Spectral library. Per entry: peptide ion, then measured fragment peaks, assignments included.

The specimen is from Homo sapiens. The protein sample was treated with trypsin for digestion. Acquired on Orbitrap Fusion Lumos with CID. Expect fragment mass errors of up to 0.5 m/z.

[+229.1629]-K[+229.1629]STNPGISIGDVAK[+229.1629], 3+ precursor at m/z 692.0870
	moz: 329.32; ab: 5
	moz: 376.36; ab: 42; ann: y1
	moz: 377.27; ab: 7; ann: y1 isotope
	moz: 388.16; ab: 7; ann: b3 2+
	moz: 445.30; ab: 10; ann: b4 2+
	moz: 447.34; ab: 49; ann: y2
	moz: 478.24; ab: 5
	moz: 504.27; ab: 14
	moz: 515.91; ab: 7
	moz: 522.32; ab: 46; ann: b6 2+
	moz: 546.38; ab: 29; ann: y3
	moz: 561.17; ab: 7
	moz: 565.02; ab: 23
	moz: 578.92; ab: 60; ann: b7 2+
	moz: 593.59; ab: 20; ann: y10 2+
	moz: 600.27; ab: 5
	moz: 613.43; ab: 29; ann: b8-H2O 2+
	moz: 622.33; ab: 100; ann: b8 2+
	moz: 623.04; ab: 18
	moz: 624.61; ab: 6
	moz: 640.20; ab: 8
	moz: 650.04; ab: 5
	moz: 660.12; ab: 11
	moz: 661.22; ab: 34; ann: y4
	moz: 662.36; ab: 5; ann: y4 isotope
	moz: 664.99; ab: 7
	moz: 670.07; ab: 92; ann: b9-H2O 2+
	moz: 671.00; ab: 5
	moz: 672.15; ab: 8
	moz: 674.13; ab: 6
	moz: 677.06; ab: 8
	moz: 679.00; ab: 53; ann: b9 2+
	moz: 682.90; ab: 30
	moz: 685.81; ab: 10
	moz: 706.37; ab: 5
	moz: 707.46; ab: 26; ann: b10 2+
	moz: 708.33; ab: 13
	moz: 717.43; ab: 6
	moz: 718.42; ab: 91; ann: y5
	moz: 719.52; ab: 15; ann: y5 isotope
	moz: 746.29; ab: 11
	moz: 764.98; ab: 66; ann: b11 2+
	moz: 775.75; ab: 6
	moz: 800.43; ab: 10
	moz: 811.55; ab: 7
	moz: 814.58; ab: 56; ann: b12 2+
	moz: 822.50; ab: 9
	moz: 831.51; ab: 23; ann: y6
	moz: 849.94; ab: 16; ann: b13 2+
	moz: 880.34; ab: 10
	moz: 889.54; ab: 22; ann: b4
	moz: 913.76; ab: 6
	moz: 918.59; ab: 47; ann: y7
	moz: 923.49; ab: 9
	moz: 958.79; ab: 27
	moz: 960.49; ab: 7
	moz: 1006.59; ab: 8
	moz: 1007.51; ab: 24
	moz: 1054.55; ab: 17
	moz: 1156.74; ab: 5; ann: b7
	moz: 1224.62; ab: 6
	moz: 1225.60; ab: 7
	moz: 1226.55; ab: 9
	moz: 1228.55; ab: 10
Match probability: 99%